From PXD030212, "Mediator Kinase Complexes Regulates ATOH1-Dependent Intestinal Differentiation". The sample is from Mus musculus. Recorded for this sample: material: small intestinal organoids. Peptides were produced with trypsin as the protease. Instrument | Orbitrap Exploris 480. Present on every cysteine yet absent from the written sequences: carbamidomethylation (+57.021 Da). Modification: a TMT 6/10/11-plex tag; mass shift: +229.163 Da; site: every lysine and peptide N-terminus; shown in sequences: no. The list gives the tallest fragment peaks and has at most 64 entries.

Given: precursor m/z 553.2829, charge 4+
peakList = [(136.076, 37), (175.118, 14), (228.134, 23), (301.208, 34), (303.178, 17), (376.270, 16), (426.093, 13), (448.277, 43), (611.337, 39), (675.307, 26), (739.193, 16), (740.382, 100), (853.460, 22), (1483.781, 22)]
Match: AFYEILNMPNLNEEQR
Certainty: firm
Other possibilities: none in contention
PTMs: only the fixed ones
Elemental formula: C95[13C]4H153N24[15N]O30S
Calculated mass: 2209.1040 Da
Precursor error: -0.7 ppm
Share of listed intensity explained: 84%
Bonds covered: 8 of 15
Protein match: Immunoglobulin G-binding protein A (spa, P38507)
Fragment assignments: 175.12 = y1, 303.18 = y2, 675.31 = y5, 301.21 = b1, 448.28 = b2, 611.34 = b3, 740.38 = b4, 853.46 = b5, 228.13 = internal LN, 136.08 = imm. Y